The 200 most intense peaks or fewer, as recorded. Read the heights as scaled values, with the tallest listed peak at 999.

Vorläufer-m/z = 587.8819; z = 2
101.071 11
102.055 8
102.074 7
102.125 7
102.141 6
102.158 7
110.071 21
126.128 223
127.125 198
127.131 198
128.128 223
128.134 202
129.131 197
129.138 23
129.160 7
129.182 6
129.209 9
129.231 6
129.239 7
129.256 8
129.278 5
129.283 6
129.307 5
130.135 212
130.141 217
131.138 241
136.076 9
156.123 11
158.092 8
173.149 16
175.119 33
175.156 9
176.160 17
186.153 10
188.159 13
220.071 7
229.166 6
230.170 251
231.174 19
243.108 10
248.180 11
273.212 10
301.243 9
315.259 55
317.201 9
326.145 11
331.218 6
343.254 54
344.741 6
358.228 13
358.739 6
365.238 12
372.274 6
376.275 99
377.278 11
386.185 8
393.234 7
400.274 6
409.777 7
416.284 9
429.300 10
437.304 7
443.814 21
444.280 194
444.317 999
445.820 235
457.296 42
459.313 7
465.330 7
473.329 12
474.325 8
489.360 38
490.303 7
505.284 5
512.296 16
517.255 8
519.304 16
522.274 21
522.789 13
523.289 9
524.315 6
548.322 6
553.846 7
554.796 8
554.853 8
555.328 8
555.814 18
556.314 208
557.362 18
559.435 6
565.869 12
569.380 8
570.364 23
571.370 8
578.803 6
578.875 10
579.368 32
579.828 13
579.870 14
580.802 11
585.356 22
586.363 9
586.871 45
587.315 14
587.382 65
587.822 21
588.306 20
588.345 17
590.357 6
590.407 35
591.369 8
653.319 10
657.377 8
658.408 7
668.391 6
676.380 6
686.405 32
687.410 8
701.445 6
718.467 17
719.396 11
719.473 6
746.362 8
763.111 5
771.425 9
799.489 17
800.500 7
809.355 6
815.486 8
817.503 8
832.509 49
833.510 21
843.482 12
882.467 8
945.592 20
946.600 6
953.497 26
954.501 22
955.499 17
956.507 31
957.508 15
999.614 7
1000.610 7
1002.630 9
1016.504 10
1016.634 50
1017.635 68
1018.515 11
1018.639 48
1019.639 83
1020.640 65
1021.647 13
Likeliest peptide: (tmt)-INGAITK(tmt), moderate, 70%; else (tmt)-INGATIK(tmt), very weak, 5%
The order of two neighbouring residues is in doubt.
Observed mass: 1173.749 Da
Explained peaks for the first candidate:
376.28: y1
590.41: y3
718.47: y5
832.51: y6
343.25: b1
457.30: b2
585.36: b4
799.49: b6
459.31: y2-18
701.45: y5-17
815.49: y6-17
315.26: a1
429.30: a2
557.36: a4
578.88: precursor-18^2
579.37: precursor-17^2
230.17: tag ion
126.13: reporter ion
127.13: reporter ion
127.13: reporter ion
128.13: reporter ion
128.13: reporter ion
129.13: reporter ion
129.14: reporter ion
130.14: reporter ion
130.14: reporter ion
131.14: reporter ion
231.17: tag ion iso1
377.28: y1 iso1
579.87: precursor-17^2 iso1
586.36: b4 iso1
719.47: y5 iso1
800.50: b6 iso1
833.51: y6 iso1

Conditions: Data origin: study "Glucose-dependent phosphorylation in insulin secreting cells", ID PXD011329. Sample source (organism): Rattus norvegicus. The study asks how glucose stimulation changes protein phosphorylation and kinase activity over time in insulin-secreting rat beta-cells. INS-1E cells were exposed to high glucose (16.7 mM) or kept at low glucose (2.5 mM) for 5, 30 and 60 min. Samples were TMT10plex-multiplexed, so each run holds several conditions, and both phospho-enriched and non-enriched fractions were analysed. Sample details: strain: INS-1E; material: cell lysate; medium: Krebs-Ringer bicarbonate HEPES buffer; multiplexed conditions: high glucose 16.7 mM and low glucose 2.5 mM at 5, 30 and 60 min. Peptides were produced with trypsin as the protease. Instrument used: LTQ Orbitrap Elite.